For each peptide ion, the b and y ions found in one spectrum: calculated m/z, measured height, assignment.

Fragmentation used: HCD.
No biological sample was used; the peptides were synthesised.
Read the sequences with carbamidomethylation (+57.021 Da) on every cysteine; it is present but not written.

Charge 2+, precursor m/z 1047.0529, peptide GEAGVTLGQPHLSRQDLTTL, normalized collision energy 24
187.07; 4% "b2"
233.15; 4% "y2"
258.11; 4% "b3"
315.13; 9% "b4"
414.20; 15% "b5"
515.25; 14% "b6"
628.33; 17% "b7"
640.85; 3% "y11(2+)"
685.35; 8% "b8"
702.37; 5% "b14(2+)"
733.39; 4% "y13(2+)"
766.40; 6% "b15(2+)"
789.93; 10% "y14(2+)"
813.41; 29% "b9"
823.92; 27% "b16(2+)"
840.46; 24% "y15(2+)"
846.47; 9% "y7"
880.46; 41% "b17(2+)"
889.99; 5% "y16(2+)"
918.50; 11% "y17(2+)"
930.98; 43% "b18(2+)"
933.50; 28% "y8"
954.02; 21% "y18(2+)"
981.51; 32% "b19(2+)"
1046.58; 16% "y9"
1160.61; 13% "b12"
1183.64; 6% "y10"
1247.64; 5% "b13"
1280.70; 100% "y11"
1403.74; 4% "b14"
1408.75; 9% "y12"
1465.78; 34% "y13"
1578.86; 8% "y14"
1646.82; 4% "b16"
1679.91; 13% "y15"

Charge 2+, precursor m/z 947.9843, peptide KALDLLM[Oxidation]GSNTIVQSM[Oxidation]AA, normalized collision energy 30
161.09; 8% "y2"
200.14; 7% "b2"
308.13; 79% "y3"
313.22; 14% "b3"
395.16; 100% "y4"
428.25; 28% "b4"
523.22; 50% "y5"
530.28; 4% "b10(2+)"
541.33; 29% "b5"
580.80; 77% "b11(2+)"
622.29; 32% "y6"
637.34; 21% "b12(2+)"
654.42; 52% "b6"
686.88; 15% "b13(2+)"
750.91; 10% "b14(2+)"
794.42; 24% "b15(2+)"
801.45; 45% "b7"
858.48; 15% "b8"
903.46; 8% "b17(2+)"
945.51; 22% "b9"
1059.55; 21% "b10"
1160.60; 49% "b11"
1273.68; 85% "b12"
1372.75; 67% "b13"
1500.81; 11% "b14"

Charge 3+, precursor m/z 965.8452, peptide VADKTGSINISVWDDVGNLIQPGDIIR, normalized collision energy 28
171.11; 2% "b2"
175.12; 7% "y1"
287.17; 1% "y5(2+)"
288.20; 5% "y2"
335.70; 4% "y6(2+)"
399.73; 2% "y7(2+)"
401.29; 7% "y3"
414.23; 3% "b4"
443.74; 3% "b9(2+)"
456.27; 1% "y8(2+)"
500.28; 2% "b10(2+)"
512.81; 1% "y9(2+)"
515.28; 3% "b5"
516.31; 2% "y4"
543.79; 3% "b11(2+)"
569.83; 1% "y10(2+)"
572.30; 2% "b6"
573.34; 4% "y5"
593.33; 1% "b12(2+)"
598.34; 1% "y11(2+)"
647.88; 1% "y12(2+)"
659.34; 2% "b7"
670.39; 100% "y6"
686.37; 2% "b13(2+)"
705.39; 1% "y13(2+)"
743.88; 1% "b14(2+)"
772.42; 7% "b8"
798.45; 43% "y7"
801.39; 6% "b15(2+)"
850.93; 2% "b16(2+)"
855.94; 1% "y15(2+)"
879.44; 1% "b17(2+)"
886.46; 6% "b9"
911.53; 34% "y8"
936.46; 4% "b18(2+)"
993.00; 11% "b19(2+)"
999.55; 9% "b10"
1024.61; 6% "y9"
1049.54; 2% "b20(2+)"
1086.58; 4% "b11"
1113.57; 1% "b21(2+)"
1138.66; 5% "y10"
1185.65; 7% "b12"
1195.68; 17% "y11"
1294.75; 2% "y12"
1371.73; 1% "b13"
1409.77; 2% "y13"
1486.75; 1% "b14"
1524.80; 3% "y14"
1601.78; 1% "b15"
1700.85; 1% "b16"
1710.88; 2% "y15"
1757.87; 1% "b17"
1896.98; 1% "y17"

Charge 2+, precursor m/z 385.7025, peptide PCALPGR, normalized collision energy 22
175.12; 4% "y1"
232.14; 1% "y2"
258.09; 42% "b2"
329.13; 21% "b3"
329.19; 32% "y3"
337.18; 16% "y6(2+)"
442.21; 10% "b4"
442.28; 20% "y4"
513.31; 100% "y5"
596.29; 1% "b6"
673.35; 93% "y6"